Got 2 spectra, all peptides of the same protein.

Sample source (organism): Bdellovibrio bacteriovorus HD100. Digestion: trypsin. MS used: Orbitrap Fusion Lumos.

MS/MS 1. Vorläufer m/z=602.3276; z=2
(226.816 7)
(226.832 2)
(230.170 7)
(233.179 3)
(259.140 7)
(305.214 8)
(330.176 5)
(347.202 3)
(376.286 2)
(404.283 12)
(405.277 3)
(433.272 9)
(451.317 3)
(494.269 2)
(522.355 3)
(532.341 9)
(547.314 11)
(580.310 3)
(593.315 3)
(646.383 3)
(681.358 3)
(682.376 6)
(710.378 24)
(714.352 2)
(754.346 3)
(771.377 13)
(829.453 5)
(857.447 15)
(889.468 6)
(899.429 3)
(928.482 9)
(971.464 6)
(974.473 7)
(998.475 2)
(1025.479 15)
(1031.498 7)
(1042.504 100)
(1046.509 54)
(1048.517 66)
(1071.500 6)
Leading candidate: [TMTpro]-QGGYFATR
Reliability: 0.99
Close rivals: none
Identified fragments: 259.140 [y2-NH3]; 305.214 [tag ion]; 330.176 [y3-NH3]; 347.202 [y3]; 405.277 [a1]; 433.272 [b1]; 494.269 [y4]; 547.314 [b3]; 593.315 [prec-H2O^2]; 710.378 [b4]; 714.352 [y6]; 754.346 [y7-NH3]; 771.377 [y7]; 829.453 [a5]; 857.447 [b5]; 928.482 [b6]

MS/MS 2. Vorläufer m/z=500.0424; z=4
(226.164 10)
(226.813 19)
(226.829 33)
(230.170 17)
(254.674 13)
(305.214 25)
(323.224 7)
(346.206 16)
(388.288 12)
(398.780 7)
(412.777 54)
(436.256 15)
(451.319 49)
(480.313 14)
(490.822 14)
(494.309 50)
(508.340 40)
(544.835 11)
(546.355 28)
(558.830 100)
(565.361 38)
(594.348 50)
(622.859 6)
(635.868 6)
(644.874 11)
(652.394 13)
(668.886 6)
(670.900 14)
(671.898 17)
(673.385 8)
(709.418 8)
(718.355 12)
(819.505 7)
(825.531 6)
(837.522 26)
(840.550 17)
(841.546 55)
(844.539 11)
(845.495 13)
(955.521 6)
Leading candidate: [TMTpro]-SK[TMTpro]YEATGSGGK[TMTpro]
Reliability: 0.99
Close rivals: none
Identified fragments: 226.164 [y1^2]; 254.674 [y2^2]; 305.214 [tag ion]; 346.206 [y5-H2O^2]; 412.777 [b2^2]; 451.319 [y1]; 494.309 [b3^2]; 508.340 [y2]; 558.830 [b4^2]; 565.361 [y3]; 594.348 [b5^2]; 635.868 [b6-H2O^2]; 644.874 [b6^2]; 652.394 [y4]; 673.385 [b7^2]; 709.418 [y5]

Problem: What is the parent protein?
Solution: Vitamin B12-dependent ribonucleotide reductase (nrdJ, Q6MNP6).

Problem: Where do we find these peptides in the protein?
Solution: QGGYFATR (97-104), SKYEATGSGGK (210-220).

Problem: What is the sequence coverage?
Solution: Coverage: 19 of 764 residues, 2%.